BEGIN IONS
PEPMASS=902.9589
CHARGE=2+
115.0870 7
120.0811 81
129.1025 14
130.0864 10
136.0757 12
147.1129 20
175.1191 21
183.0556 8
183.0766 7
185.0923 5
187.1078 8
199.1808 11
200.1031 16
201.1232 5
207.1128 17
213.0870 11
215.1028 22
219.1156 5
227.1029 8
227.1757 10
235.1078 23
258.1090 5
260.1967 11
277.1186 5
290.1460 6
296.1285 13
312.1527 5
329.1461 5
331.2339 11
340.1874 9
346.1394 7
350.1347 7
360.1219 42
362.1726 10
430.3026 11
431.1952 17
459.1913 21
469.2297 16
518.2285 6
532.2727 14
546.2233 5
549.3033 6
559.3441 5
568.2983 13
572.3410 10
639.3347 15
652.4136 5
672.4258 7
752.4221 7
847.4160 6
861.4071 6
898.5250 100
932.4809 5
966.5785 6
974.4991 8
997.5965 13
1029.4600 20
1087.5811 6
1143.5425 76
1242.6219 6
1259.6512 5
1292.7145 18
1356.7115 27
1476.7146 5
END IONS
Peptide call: VDFSPDM(ox)VPELEVALK (99%)
Modified residues: oxidation on M7
Calculated mass: 1803.8965 Da
Precursor mass error: +3.8 ppm
Explained intensity: 56%
Cleavages seen: 12 of 15
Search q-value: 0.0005
Marked peaks: 147.1129 (y1); 260.1967 (y2); 331.2339 (y3); 430.3026 (y4); 559.3441 (y5); 672.4258 (y6); 898.5250 (y8); 997.5965 (y9); 1259.6512 (y11); 1356.7115 (y12); 215.1028 (b2); 362.1726 (b3); 129.1025 (y1-18); 130.0864 (y1-17); 1242.6219 (y11-17); 1292.7145 (y12-64); 431.1952 (b4-18); 187.1078 (a2); 340.1874 (internal PEL); 350.1347 (internal DFS); 360.1219 (internal PDM(ox)); 459.1913 (internal PDM(ox)V); 469.2297 (internal PELE); 568.2983 (internal PELEV); 639.3347 (internal PELEVA); 120.0811 (immonium F)

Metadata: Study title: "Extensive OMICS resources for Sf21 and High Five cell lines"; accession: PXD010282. The study's record names Spodoptera frugiperda and Trichoplusia ni. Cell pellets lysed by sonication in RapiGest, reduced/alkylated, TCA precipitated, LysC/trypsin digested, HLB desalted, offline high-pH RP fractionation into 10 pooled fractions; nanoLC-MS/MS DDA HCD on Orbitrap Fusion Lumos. Conditions of this sample: strain: Sf21; material: cells; extract: tryptic peptides, high pH reversed-phase prefractionated; method: MaxQuant Andromeda peak list, HCD FTMS. Proteolysis was carried out with trypsin. Fragment m/z values are singly charged equivalents where a charge could be assigned, and as recorded otherwise.